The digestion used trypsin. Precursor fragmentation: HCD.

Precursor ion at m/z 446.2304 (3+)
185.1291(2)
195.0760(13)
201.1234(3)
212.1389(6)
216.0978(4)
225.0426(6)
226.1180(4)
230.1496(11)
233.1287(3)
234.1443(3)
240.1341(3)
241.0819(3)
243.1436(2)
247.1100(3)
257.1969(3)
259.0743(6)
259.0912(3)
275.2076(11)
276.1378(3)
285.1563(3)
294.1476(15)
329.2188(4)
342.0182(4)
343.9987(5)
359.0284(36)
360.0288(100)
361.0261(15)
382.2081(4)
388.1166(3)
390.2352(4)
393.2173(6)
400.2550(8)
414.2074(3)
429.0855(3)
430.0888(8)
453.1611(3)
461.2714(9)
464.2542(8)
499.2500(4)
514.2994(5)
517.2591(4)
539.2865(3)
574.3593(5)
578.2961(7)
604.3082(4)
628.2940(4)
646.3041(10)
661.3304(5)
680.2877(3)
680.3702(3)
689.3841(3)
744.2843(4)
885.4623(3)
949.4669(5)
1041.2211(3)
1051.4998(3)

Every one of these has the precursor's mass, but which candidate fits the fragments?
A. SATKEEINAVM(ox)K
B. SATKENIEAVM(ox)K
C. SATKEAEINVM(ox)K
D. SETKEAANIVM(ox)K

SATKEEINAVM(ox)K (A). Matching b and y ions: 8 for A, 6 for B, 5 for C and 3 for D.

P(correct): 99%
Peak annotations: {"230.15": "y(2)-64", "276.14": "y(2)-18", "294.15": "y(2)", "329.22": "y(3)-64", "393.22": "y(3)", "400.26": "y(4)-64", "464.25": "y(4)", "499.25": "b(5)-18", "514.30": "y(5)-64", "517.26": "b(5)", "539.29": "y(9)(2+)", "578.30": "y(5)", "628.29": "b(6)-18", "646.30": "b(6)", "885.46": "y(8)-64", "949.47": "y(8)"}
Likely also present: QM(ox)EELDLADKK, charge 3, m/z 445.89; its peaks: y(2) 275.21, y(3) 390.24, y(4) 461.27, y(5) 574.36, y(6) 689.38